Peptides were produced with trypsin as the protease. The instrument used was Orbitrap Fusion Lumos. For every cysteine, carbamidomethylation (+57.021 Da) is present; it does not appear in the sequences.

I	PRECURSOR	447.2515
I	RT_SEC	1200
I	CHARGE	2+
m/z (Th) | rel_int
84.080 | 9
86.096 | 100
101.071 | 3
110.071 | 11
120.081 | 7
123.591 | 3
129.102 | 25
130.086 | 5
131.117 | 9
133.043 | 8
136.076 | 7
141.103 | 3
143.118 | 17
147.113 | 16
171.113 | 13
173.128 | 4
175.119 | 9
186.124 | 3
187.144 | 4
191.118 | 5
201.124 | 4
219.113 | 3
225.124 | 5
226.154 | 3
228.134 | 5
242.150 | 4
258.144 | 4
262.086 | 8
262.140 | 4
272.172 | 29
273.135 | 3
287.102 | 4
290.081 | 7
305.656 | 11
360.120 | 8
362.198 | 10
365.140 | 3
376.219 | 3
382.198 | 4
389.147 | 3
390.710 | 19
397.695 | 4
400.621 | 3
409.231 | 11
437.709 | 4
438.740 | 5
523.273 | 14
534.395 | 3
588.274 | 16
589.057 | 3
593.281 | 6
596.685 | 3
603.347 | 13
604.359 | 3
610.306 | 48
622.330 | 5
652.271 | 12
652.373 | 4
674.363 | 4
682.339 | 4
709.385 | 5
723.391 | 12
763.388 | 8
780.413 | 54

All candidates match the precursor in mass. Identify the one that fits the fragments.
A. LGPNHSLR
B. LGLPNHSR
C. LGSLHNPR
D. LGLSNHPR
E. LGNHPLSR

LGLSNHPR, labeled D. Matched b and y ions per candidate: 6 for A, 8 for B, 11 for C, 13 for D and 6 for E.

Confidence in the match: confident
Fragment assignments: 86.096 is L/I immonium, 110.071 is H immonium, 143.118 is a2, 171.113 is b2, 173.128 is int. LS-CO, 175.119 is y1, 201.124 is int. LS, 258.144 is int. GLS, 262.140 is y4 2+, 272.172 is y2, 305.656 is y5 2+, 362.198 is y6 2+, 382.198 is y7-NH3 2+, 390.710 is y7 2+, 409.231 is y3, 438.740 is prec-NH3 2+, 523.273 is y4, 593.281 is y5-NH3, 610.306 is y5, 622.330 is b6, 723.391 is y6, 763.388 is y7-NH3, 780.413 is y7